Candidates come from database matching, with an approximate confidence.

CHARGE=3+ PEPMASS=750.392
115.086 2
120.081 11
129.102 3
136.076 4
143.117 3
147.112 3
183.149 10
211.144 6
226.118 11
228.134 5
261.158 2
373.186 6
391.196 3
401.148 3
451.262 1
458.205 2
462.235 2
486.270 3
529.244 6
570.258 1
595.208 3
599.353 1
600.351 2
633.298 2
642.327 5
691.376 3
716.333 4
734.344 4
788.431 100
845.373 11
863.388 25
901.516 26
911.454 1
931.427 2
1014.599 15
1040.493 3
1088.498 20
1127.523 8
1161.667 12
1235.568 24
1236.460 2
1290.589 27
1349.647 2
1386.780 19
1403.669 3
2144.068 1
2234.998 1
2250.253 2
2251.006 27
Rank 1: [Carbamidomethyl]-LGYAGNTEPQFIIPSC[Carbamidomethyl]IAIK
Chance of being right: 65%
Other possibilities: anything else (prob. 35%)
Ion assignments:
- y7, 788.43
- y8, 901.52
- b8, 863.39
- b11, 1235.57
- b10, 1088.50
- y12, 1386.78
- y9, 1014.60
- y10, 1161.67
- imm(F), 120.08
- PQ internal, 226.12
- b8-18, 845.37
- IP-28 internal, 183.15
- IP internal, 211.14
- PSC[Carbamidomethyl]IA internal, 529.24
- b3-18, 373.19
- b2, 228.13
- PSC[Carbamidomethyl]IAI internal, 642.33
- b7, 734.34
- imm(Y), 136.08
- b7-18, 716.33
- a1, 143.12
- y1, 147.11
- PQFI internal, 486.27
- b3, 391.20
- y6, 691.38
- y1-18, 129.10
- b6, 633.30
- b4, 462.24
- FI internal, 261.16
- IPSC[Carbamidomethyl] internal, 458.21
- y8^2, 451.26
- PQFII internal, 599.35

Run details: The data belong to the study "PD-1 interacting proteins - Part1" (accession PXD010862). The biological material was derived from Mus musculus. Experimental condition: material: CD4+ effector T cells; extract: Strep-Tactin affinity purification of PD-1 complexes. The protein sample was treated with trypsin for digestion. The experiment used Orbitrap Fusion Lumos as its mass spectrometer. The peak lists were processed by MaxQuant, which moves fragments of known charge to their 1+ m/z.